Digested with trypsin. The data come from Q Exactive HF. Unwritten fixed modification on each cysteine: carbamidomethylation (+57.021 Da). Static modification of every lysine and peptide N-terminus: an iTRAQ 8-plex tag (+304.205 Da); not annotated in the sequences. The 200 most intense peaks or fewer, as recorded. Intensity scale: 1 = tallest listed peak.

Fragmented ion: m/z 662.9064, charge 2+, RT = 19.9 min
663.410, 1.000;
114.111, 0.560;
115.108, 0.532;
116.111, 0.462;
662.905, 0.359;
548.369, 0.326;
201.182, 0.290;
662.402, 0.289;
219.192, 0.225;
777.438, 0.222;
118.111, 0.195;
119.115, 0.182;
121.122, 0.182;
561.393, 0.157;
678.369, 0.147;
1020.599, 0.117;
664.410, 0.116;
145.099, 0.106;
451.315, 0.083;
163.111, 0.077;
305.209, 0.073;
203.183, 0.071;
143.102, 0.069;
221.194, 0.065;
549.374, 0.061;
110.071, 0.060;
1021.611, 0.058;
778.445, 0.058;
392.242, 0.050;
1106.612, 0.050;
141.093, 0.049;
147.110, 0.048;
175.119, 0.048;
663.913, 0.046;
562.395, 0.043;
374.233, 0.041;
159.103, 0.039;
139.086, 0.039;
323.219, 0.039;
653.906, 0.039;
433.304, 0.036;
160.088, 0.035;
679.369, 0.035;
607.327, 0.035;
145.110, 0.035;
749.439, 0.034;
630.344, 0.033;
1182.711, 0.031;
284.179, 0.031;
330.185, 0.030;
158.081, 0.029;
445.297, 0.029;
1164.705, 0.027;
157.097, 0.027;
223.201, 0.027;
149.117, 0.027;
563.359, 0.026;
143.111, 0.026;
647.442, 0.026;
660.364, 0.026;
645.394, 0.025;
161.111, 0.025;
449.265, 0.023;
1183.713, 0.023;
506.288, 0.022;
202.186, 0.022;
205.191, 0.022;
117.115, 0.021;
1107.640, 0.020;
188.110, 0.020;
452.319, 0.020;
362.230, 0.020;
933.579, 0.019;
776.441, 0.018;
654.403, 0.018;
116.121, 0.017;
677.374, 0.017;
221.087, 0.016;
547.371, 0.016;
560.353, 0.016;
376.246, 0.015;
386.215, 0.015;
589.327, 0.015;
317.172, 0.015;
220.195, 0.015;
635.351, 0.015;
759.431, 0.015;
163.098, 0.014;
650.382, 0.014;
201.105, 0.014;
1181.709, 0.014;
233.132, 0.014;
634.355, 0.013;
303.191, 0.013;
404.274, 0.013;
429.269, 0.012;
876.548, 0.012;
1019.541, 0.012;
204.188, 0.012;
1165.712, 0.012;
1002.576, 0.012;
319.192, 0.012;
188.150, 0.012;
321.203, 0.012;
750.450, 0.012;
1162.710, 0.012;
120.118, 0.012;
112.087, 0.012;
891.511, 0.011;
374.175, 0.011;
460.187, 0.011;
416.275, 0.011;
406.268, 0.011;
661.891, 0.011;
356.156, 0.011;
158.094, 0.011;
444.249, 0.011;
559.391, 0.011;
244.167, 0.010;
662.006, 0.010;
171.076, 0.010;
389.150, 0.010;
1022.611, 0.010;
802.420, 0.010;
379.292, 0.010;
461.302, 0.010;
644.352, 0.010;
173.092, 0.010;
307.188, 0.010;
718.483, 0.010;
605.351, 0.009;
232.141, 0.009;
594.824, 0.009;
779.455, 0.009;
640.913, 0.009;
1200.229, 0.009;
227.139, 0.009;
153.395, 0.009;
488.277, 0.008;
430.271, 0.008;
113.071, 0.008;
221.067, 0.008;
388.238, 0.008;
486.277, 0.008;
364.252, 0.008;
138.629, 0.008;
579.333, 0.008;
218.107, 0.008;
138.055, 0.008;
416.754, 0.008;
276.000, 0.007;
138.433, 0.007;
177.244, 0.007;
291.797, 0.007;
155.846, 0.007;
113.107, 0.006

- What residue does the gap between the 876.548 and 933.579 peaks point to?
  Delta = 57.031; match: glycine (G) (residue mass 57.021).

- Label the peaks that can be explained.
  [(113.107, "tag reporter"), (114.111, "tag reporter"), (115.108, "tag reporter"), (116.111, "tag reporter"), (116.121, "tag reporter"), (117.115, "tag reporter"), (118.111, "tag reporter"), (119.115, "tag reporter"), (120.118, "tag reporter"), (121.122, "tag reporter"), (364.252, "a1"), (392.242, "b1"), (433.304, "y1-18"), (449.265, "b2"), (451.315, "y1"), (452.319, "y1 iso1"), (488.277, "b3-18"), (506.288, "b3"), (548.369, "y2"), (549.374, "y2 iso1"), (589.327, "b4-18"), (607.327, "b4"), (647.442, "y3"), (653.906, "precursor-18(2+)"), (654.403, "precursor-18(2+) iso1"), (660.364, "b5-18"), (662.905, "precursor(2+)"), (678.369, "b5"), (679.369, "b5 iso1"), (718.483, "y4"), (749.439, "a6"), (759.431, "b6-18"), (777.438, "b6"), (778.445, "b6 iso1"), (779.455, "b6 iso2"), (876.548, "y6"), (933.579, "y7")]

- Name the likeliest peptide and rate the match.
  SGGTAVPK
Match confidence: 99%